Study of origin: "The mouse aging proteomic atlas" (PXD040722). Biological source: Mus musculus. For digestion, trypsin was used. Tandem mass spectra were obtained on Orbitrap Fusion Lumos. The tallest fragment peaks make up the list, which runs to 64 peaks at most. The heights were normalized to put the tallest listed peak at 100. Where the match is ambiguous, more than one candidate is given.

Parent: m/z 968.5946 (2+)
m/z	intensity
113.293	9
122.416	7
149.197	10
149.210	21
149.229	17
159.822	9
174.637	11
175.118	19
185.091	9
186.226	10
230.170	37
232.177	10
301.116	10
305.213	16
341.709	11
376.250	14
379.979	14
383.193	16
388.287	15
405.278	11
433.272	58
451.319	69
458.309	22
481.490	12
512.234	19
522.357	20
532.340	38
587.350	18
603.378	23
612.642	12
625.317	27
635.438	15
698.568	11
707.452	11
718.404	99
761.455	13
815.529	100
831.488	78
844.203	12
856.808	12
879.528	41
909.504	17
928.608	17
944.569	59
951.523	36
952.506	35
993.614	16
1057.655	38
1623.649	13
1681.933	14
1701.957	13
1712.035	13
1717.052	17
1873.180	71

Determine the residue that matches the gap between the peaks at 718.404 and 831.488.
Observed 113.084, residue mass 113.084, matched to leucine or isoleucine (L/I).

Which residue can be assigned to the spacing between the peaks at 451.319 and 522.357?
The step is 71.038; alanine (A) has residue mass 71.037 and matches it.

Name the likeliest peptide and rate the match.
#1 (+304.21)-QVADIILPM(+15.99)LAK(+304.21) (high, 99%)

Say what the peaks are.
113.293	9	none
122.416	7	none
149.197	10	none
149.210	21	none
149.229	17	none
159.822	9	none
174.637	11	none
175.118	19	none
185.091	9	none
186.226	10	none
230.170	37	none
232.177	10	none
301.116	10	none
305.213	16	tag ion
341.709	11	none
376.250	14	none
379.979	14	none
383.193	16	none
388.287	15	none
405.278	11	a1
433.272	58	b1
451.319	69	y1
458.309	22	none
481.490	12	none
512.234	19	none
522.357	20	y2
532.340	38	b2
587.350	18	none
603.378	23	b3
612.642	12	none
625.317	27	none
635.438	15	y3
698.568	11	none
707.452	11	none
718.404	99	b4
761.455	13	none
815.529	100	y5-CH4SO
831.488	78	b5
844.203	12	none
856.808	12	none
879.528	41	y5
909.504	17	none
928.608	17	y6-CH4SO
944.569	59	b6
951.523	36	none
952.506	35	none
993.614	16	none
1057.655	38	b7
1623.649	13	none
1681.933	14	none
1701.957	13	none
1712.035	13	none
1717.052	17	none
1873.180	71	none

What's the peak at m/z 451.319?
That peak, m/z 451.319, is y1: the last residue (K), charge 1+.

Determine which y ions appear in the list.
y1, y2, y3 and y5.